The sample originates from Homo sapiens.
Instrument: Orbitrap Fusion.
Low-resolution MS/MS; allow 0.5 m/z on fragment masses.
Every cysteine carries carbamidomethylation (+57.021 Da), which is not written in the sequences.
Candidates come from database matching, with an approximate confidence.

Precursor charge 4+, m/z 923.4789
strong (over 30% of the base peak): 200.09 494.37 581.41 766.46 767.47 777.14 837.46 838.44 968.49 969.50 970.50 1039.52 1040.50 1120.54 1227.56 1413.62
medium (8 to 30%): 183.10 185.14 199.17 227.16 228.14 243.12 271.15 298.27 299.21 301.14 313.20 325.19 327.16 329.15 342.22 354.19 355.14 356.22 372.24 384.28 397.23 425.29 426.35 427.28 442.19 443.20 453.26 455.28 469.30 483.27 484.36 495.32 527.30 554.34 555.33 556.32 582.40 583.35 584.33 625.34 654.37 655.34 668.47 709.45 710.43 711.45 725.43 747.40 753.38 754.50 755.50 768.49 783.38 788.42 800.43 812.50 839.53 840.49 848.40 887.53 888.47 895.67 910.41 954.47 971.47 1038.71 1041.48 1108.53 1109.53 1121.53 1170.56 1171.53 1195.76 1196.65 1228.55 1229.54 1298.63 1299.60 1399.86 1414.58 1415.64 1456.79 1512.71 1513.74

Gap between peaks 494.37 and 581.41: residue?
Here the gap is 87.04, a match for serine (S) with its residue mass of 87.03.

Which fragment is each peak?
y(1) +R[+10.0083] 185.14
y(2) +L 298.27
y(3) +V 397.23
y(3)^2+ 199.17
y(4) +P 494.37
y(5) +S 581.41
y(6) +Q 709.45
y(7) +G 766.46
y(8) +A 837.46
y(9) +M 968.49
y(10) +A 1039.52
y(11) +M 1170.56
y(12) +G 1227.56
y(13) +A 1298.63
y(14) +D 1413.62
y(15) +V 1512.71
b(2) +AQ 200.09
b(3) +A 271.15
b(4) +A 342.22
b(5) +L 455.28
b(6) +Q 583.35
b(7) +A 654.37
b(8) +V 753.38
b(10) +NS 954.47
b(16)^2+ 777.14
b(2)-NH3 183.10
a(3) 243.12
a(6) 555.33
a(8) 725.43
y(5) isotope 582.40
b(7) isotope 655.34
y(7) isotope 767.47
y(8) isotope 838.44
y(9) isotope 969.50
y(10) isotope 1040.50
y(11) isotope 1171.53
y(12) isotope 1228.55
y(13) isotope 1299.60
y(14) isotope 1414.58
y(15) isotope 1513.74

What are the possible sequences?
1. AQAALQAVNSVQSGNLALAASAAAVDAGMAMAGQSPVLR[+10.0083] (99%)

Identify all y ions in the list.
y1, y2, y3, y4, y5, y6, y7, y8, y9, y10, y11, y12, y13, y14 and y15.

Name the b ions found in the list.
b2, b3, b4, b5, b6, b7, b8, b10 and b16.

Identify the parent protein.
Polypyrimidine tract-binding protein 1 (PTBP1, P26599), residues 147 to 185.

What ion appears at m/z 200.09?
m/z 200.09 is assigned as b(2), that is, the first 2 residues (AQ), charge 1+.